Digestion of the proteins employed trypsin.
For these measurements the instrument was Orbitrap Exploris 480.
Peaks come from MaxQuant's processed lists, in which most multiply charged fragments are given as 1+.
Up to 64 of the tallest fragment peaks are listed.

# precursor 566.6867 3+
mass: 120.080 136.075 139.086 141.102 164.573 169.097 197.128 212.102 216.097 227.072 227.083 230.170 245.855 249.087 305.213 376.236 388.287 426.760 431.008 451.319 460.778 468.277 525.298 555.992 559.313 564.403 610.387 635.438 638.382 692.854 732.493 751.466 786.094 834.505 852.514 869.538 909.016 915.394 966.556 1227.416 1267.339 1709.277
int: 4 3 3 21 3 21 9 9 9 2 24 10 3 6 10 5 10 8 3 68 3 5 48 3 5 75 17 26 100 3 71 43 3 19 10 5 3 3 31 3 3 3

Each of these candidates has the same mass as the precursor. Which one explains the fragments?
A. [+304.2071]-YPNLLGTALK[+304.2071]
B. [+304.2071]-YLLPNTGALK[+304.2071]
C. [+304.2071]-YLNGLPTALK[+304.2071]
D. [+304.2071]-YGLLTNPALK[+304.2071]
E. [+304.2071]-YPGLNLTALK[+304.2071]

Best fit: D

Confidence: 0.99
Annotated peaks:
451.319: y1+ +K[+304.2071]
564.403: y2+ +L
635.438: y3+ +A
732.493: y4+ +P
468.277: b1+ +[+304.2071]-Y
525.298: b2+ +G
638.382: b3+ +L
751.466: b4+ +L
852.514: b5+ +T
966.556: b6+ +N
834.505: b5-H2O+
610.387: a3+
141.102: PA-CO internal
169.097: PA internal
212.102: NP internal
216.097: TN internal
136.075: Y immonium
305.213: intact tag